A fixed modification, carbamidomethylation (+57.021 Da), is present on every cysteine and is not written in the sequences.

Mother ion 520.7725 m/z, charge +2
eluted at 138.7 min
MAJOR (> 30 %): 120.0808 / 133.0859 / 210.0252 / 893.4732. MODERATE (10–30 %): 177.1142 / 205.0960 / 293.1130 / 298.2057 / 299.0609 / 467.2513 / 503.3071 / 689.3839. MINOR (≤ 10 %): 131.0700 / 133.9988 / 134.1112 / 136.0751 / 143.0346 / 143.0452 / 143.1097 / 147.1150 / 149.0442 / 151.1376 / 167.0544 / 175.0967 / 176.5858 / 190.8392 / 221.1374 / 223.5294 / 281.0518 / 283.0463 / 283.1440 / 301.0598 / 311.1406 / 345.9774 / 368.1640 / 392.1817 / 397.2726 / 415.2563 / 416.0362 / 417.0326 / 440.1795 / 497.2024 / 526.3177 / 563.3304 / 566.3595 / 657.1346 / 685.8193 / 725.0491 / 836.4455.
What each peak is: 151.1376 y1 +K[Label:2H(4)], 298.2057 y2 +F, 397.2726 y3 +V, 526.3177 y4 +E, 689.3839 y5 +Y, 836.4455 y6 +F, 893.4732 y7 +G, 205.0960 b2 +FG, 134.1112 y1-NH3, 392.1817 int. YEV, 440.1795 int. FYE, 497.2024 int. GFYE, 120.0808 F immonium, 136.0751 Y immonium
Interpretation: FGFYEVFK[Label:2H(4)]
Assignment confidence: confident
Alternative assignments: n/a
Molecular formula: C54H65[2H]4N9O12
Precursor error: -1.2 ppm
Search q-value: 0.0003
Taxon: Homo sapiens
Observed mass: 1039.530 Da
Stretches of unproven order: none

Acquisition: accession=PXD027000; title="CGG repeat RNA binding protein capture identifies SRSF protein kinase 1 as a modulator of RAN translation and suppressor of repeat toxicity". Species sampled: Homo sapiens. Sample details: strain: HEK293T; material: cells; extract: FLAG pull-down of PP7-tagged RNA. Digested with trypsin. Instrument: Orbitrap Fusion, HCD.